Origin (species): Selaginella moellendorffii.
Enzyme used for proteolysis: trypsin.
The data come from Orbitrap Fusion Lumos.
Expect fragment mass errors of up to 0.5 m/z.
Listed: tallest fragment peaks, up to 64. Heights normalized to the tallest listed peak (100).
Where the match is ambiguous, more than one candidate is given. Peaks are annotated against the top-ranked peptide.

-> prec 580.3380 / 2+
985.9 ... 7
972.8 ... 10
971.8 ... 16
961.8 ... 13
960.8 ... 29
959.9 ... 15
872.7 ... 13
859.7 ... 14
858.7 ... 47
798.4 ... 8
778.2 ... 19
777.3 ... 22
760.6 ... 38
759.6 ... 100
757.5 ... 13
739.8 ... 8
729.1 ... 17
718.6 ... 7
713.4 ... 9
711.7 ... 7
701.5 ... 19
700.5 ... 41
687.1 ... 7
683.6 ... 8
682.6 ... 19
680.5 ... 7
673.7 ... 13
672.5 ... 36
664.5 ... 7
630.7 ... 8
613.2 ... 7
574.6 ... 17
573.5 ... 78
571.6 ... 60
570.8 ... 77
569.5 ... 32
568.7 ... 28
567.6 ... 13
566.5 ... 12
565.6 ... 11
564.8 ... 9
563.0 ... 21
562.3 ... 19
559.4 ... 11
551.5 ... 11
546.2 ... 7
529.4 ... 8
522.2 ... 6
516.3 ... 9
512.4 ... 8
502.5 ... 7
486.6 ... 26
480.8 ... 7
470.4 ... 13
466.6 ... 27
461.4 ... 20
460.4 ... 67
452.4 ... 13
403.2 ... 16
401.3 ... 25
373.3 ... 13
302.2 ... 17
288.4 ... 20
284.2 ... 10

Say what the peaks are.
- 288.4: y2 +LR
- 403.2: y3 +D
- 460.4: y4 +G
- 573.5: y5 +I
- 672.5: y6 +V
- 759.6: y7 +S
- 858.7: y8 +V
- 971.8: y9 +L
- 486.6: y9++
- 302.2: b3 +TSL
- 401.3: b4 +V
- 700.5: b7 +SVI
- 757.5: b8 +G
- 872.7: b9 +D
- 284.2: b3-H2O
- 470.4: b5-H2O
- 569.5: b6-H2O
- 682.6: b7-H2O
- 373.3: a4
- 559.4: a6
- 461.4: y4 isotope
- 574.6: y5 isotope
- 673.7: y6 isotope
- 683.6: b7-H2O isotope
- 701.5: b7 isotope
- 760.6: y7 isotope
- 859.7: y8 isotope
- 972.8: y9 isotope

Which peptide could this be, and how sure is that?
TSLVSVIGDLR
Probability: 99%
Next best: none found

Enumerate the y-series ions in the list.
y2, y3, y4, y5, y6, y7, y8 and y9.